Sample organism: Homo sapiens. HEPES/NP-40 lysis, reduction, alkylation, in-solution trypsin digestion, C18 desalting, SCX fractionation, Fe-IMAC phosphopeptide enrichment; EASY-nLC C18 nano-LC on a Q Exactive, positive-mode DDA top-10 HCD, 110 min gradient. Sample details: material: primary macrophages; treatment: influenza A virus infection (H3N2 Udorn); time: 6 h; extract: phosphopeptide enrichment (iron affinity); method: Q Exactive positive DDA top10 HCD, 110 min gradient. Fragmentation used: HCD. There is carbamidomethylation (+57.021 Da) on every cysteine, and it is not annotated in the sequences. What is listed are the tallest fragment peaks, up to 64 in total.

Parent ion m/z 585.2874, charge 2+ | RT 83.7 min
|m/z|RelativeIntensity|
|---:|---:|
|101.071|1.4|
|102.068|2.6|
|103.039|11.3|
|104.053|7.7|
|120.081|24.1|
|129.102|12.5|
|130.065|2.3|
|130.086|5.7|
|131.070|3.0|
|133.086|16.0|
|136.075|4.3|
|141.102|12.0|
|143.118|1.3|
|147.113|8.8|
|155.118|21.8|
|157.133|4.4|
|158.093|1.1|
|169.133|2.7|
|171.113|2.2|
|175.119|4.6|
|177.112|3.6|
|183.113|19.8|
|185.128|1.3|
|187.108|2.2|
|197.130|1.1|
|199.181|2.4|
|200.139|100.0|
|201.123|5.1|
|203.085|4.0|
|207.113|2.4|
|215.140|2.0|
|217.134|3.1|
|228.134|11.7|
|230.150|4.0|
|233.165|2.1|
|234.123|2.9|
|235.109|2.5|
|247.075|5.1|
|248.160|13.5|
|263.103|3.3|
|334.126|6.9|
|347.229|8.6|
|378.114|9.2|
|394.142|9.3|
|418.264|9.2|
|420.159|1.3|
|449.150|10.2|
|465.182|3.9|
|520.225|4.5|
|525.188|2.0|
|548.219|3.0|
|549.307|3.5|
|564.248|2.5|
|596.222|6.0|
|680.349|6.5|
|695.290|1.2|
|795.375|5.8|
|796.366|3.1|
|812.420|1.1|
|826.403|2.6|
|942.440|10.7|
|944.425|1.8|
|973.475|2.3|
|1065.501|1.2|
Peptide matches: {"NIFDMMAVTK": 0.99}
Cleavages seen: 8 of 9
Species: Homo sapiens
Order not fixed by the main ion series: N1-I2
Peaks accounted for: 147.113 [y1], 248.160 [y2], 347.229 [y3], 418.264 [y4], 549.307 [y5], 680.349 [y6], 795.375 [y7], 942.440 [y8], 228.134 [b2], 129.102 [y1-H2O], 130.086 [y1-NH3], 230.150 [y2-H2O], 200.139 [a2], 143.118 [AV-CO internal], 171.113 [AV internal], 183.113 [VT-H2O internal], 201.123 [VT internal], 203.085 [MA internal], 235.109 [FD-CO internal], 247.075 [DM internal], 263.103 [FD internal], 334.126 [MMA internal], 378.114 [DMM internal], 394.142 [FDM internal], 449.150 [DMMA internal], 104.053 [imm M], 120.081 [imm F]